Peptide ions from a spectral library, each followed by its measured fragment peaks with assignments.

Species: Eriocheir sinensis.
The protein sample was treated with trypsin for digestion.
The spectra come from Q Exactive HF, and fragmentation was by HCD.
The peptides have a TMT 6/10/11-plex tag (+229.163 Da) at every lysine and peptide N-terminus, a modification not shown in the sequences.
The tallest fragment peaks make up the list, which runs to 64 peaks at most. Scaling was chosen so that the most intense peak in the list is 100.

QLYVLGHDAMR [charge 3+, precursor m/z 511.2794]
471.313 ... 100 = b(2), 634.376 ... 96 = b(3), 136.076 ... 92 = Imm-Y, 686.304 ... 73 = y(6), 110.072 ... 72 = Imm-H
733.444 ... 56 = b(4), 799.387 ... 46 = y(7), 358.229 ... 46 = b(1), 377.196 ... 42 = y(3), 492.223 ... 39 = y(4)
315.145 ... 35 = y(5) 2+, 635.847 ... 34, 473.328 ... 29, 175.119 ... 27 = y(1), 230.170 ... 20 = whole tag
629.282 ... 18 = y(5), 248.181 ... 17, 343.655 ... 17 = y(6) 2+, 376.275 ... 16, 571.324 ... 16
195.088 ... 15 = GH internal, 237.168 ... 15, 685.383 ... 14, 606.381 ... 14 = a(3), 903.550 ... 13 = b(6)
400.198 ... 11 = y(7) 2+, 443.317 ... 9 = a(2), 621.848 ... 9, 167.093 ... 9 = GH-CO internal, 898.454 ... 8 = y(8)
578.321 ... 7 = b(8) 2+, 506.803 ... 7, 158.092 ... 6 = y(1)-NH3, 705.450 ... 6 = a(4), 381.151 ... 6 = GHDA internal
310.114 ... 6 = GHD internal, 846.527 ... 6 = b(5), 253.093 ... 6 = HD internal, 102.055 ... 5, 633.372 ... 5
557.326 ... 5, 560.361 ... 5, 104.053 ... 5 = Imm-M, 475.199 ... 5 = y(4)-NH3, 222.163 ... 4
686.369 ... 3, 326.137 ... 3, 120.081 ... 3, 187.071 ... 3 = DA internal, 303.694 ... 3
741.919 ... 3, 669.275 ... 3 = y(6)-NH3, 308.171 ... 2 = LGH internal, 457.271 ... 2, 185.165 ... 2
423.199 ... 2 = LGHD internal, 317.692 ... 2, 671.883 ... 2, 424.233 ... 2, 119.049 ... 2
668.290 ... 2 = y(6)-H2O, 613.840 ... 2 = b(9) 2+, 306.159 ... 2 = y(2), 289.133 ... 2 = y(2)-NH3
Est. probability: 99%